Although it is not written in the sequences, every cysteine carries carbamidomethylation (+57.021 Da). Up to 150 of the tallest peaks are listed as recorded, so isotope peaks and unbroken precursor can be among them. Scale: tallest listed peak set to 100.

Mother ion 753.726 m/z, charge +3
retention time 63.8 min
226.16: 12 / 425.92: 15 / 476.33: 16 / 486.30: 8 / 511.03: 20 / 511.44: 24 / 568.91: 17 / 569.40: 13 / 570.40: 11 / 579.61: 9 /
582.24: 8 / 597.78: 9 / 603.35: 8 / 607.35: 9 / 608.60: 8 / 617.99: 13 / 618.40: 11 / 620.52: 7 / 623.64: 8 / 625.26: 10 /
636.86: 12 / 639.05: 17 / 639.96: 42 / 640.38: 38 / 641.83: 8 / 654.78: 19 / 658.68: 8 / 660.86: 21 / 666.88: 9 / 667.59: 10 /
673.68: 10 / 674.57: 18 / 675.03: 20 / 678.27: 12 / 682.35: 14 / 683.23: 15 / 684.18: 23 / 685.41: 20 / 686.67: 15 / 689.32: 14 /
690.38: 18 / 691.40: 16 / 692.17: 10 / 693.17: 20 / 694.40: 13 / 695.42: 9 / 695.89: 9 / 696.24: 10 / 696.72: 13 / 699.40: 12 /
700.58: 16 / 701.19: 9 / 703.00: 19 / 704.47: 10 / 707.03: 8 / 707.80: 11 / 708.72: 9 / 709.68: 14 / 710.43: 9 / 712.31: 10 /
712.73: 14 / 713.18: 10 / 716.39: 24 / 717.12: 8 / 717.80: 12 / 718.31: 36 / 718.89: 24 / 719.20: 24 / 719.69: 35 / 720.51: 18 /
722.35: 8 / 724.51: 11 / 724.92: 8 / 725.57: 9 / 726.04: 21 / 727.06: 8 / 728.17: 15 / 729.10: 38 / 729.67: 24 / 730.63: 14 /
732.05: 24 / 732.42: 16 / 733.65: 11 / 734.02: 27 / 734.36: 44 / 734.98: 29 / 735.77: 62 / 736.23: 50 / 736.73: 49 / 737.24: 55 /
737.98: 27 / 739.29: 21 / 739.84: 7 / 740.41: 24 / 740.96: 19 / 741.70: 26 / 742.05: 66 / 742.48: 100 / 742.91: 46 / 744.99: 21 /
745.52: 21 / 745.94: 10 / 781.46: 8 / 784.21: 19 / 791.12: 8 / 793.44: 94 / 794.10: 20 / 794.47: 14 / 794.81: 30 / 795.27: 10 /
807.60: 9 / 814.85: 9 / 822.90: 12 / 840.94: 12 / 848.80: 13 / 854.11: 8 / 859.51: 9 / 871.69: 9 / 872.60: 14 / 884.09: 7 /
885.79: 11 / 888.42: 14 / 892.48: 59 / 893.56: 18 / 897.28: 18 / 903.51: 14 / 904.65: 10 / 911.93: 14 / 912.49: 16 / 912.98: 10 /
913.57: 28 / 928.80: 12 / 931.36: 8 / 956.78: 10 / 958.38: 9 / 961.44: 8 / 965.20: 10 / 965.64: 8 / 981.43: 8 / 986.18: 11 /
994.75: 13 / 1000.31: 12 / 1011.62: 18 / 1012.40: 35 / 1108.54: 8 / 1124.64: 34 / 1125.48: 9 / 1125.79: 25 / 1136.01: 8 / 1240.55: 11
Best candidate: SGNRAPVDDVIDKVVSMGFPR
ID confidence: secure, 99%
PTMs: none; Molecular formula: C97H159N29O31S; Cleavages seen: 12 of 20; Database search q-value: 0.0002; Measured neutral mass: 2258.156 Da; Order not shown by the fragments: S1-A5, P6-V7, V15-S16, G18-F19, P20-R21
Interpreted peaks: y4 = 476.33, y5 = 607.35, y7 = 793.44, y8 = 892.48, y12^2+ = 674.57, y13^2+ = 732.05, b5 = 486.30, b7 = 682.35, b9 = 912.49, b10 = 1011.62, b11 = 1124.64, b12^2+ = 620.52, b14^2+ = 734.36, b19^2+ = 994.75, y8 iso1 = 893.56, b11 iso1 = 1125.48

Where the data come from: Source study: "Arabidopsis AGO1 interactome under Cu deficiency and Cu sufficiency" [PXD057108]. organism=Arabidopsis thaliana. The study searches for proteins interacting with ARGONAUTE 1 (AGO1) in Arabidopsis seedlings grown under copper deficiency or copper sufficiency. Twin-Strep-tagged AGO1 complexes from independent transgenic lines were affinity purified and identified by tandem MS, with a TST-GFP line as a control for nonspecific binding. Recorded for this sample: strain: Col-0; material: seedlings; time: 12 days growth; extract: Strep-Tactin affinity purification of TST-AGO1 complexes. Proteins were cut into peptides with trypsin. Spectra were acquired by CID fragmentation; the instrument was Orbitrap Fusion. Fragment m/z values are accurate only to about 0.5.